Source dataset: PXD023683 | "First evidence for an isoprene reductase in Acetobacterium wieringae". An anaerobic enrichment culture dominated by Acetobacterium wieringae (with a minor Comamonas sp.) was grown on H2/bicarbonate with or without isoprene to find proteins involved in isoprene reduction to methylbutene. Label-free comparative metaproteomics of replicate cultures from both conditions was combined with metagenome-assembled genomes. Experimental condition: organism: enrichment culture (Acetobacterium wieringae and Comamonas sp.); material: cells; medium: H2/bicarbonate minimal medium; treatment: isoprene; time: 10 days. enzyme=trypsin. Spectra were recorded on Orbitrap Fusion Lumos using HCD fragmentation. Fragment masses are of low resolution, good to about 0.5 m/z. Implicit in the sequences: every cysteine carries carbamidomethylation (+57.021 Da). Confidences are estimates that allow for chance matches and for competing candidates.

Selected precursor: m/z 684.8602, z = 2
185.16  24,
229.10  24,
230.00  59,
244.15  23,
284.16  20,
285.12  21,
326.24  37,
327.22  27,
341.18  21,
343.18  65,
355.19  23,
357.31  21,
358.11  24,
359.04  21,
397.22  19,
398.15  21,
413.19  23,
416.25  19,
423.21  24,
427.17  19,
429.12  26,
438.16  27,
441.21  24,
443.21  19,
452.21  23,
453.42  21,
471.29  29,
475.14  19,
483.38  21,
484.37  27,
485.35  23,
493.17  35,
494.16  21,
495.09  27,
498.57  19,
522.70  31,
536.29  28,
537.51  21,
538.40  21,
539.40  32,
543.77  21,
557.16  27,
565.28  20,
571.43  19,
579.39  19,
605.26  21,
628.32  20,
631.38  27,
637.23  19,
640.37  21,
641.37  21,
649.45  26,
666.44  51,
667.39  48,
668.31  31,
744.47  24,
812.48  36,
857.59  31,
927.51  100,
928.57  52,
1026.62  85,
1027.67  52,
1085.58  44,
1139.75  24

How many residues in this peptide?
11 residues.

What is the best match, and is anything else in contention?
NDLVDYLITFR
Est. probability: 99%

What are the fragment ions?
b2	230.00
b3-NH3	326.24
b3	343.18
y3	423.21
y4	536.29
b5	557.16
y5-H2O	631.38
y5	649.45
y6	812.48
y7	927.51
y7 isotope	928.57
y8	1026.62
y8 isotope	1027.67
y9	1139.75

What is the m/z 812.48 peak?
The peak at m/z 812.48 belongs to y6, i.e. the last 6 residues (YLITFR), charge 1+.